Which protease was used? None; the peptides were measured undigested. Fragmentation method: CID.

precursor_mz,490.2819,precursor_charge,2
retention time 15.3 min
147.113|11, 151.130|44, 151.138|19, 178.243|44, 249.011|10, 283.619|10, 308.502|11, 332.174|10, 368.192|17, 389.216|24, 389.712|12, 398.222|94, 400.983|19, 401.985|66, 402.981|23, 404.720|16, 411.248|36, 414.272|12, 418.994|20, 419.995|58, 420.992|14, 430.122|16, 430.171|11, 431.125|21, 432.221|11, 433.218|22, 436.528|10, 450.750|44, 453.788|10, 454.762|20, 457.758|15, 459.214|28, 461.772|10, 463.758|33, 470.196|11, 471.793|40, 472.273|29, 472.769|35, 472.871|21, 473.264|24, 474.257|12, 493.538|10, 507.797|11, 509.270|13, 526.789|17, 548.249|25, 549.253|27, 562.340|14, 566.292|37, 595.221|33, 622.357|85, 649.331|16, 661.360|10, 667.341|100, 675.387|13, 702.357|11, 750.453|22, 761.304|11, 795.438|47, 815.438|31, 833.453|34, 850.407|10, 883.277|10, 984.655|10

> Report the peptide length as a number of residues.
Number of residues: 9.

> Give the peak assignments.
y1 147.113
y4 509.270
y5 566.292
y6 667.341
y7 795.438
y7++ 398.222
y8++ 454.762
b4 414.272
b8 833.453
y6-H2O 649.331
y7-H2O++ 389.216
y7-NH3++ 389.712
b8-H2O 815.438

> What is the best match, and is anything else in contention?
ALKTGSFQK - 99%

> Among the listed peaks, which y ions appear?
y1, y4, y5, y6, y7 and y8.

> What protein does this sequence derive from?
Histone lysine demethylase PHF8 (PHF8, Q9UPP1), residues 568 to 576.